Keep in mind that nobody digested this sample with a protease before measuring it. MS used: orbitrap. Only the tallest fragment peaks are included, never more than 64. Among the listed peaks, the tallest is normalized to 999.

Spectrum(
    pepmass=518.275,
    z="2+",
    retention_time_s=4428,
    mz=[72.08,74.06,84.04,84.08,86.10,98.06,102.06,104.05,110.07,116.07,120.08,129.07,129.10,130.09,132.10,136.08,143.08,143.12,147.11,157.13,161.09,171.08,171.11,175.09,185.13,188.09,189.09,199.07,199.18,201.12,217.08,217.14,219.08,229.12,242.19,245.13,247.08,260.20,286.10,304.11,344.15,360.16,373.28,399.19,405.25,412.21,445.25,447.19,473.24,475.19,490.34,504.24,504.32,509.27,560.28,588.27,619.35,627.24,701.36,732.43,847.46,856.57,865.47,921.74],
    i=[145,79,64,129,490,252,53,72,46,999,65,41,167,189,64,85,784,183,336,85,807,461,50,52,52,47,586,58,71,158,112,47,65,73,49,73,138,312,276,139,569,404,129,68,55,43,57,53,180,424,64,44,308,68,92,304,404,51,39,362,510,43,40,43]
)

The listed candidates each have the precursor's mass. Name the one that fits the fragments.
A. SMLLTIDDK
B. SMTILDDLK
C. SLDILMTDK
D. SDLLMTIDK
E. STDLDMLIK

Choice E (STDLDMLIK).

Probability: 99%
Interpreted peaks:
147.11  y1
260.20  y2
373.28  y3
504.32  y4
619.35  y5
732.43  y6
847.46  y7
189.09  b2
304.11  b3
129.10  y1-H2O
130.09  y1-NH3
242.19  y2-H2O
171.08  b2-H2O
286.10  b3-H2O
399.19  b4-H2O
161.09  a2
509.27  precursor-H2O(2+)
199.07  internal TD-H2O
201.12  internal DL-CO
217.08  internal TD
217.14  internal ML-CO
219.08  internal DM-CO
229.12  internal DL
245.13  internal ML
247.08  internal DM
344.15  internal DLD
360.16  internal LDM
473.24  internal LDML
475.19  internal DLDM
74.06  imm. T
84.08  imm. K-NH3
86.10  imm. L/I
104.05  imm. M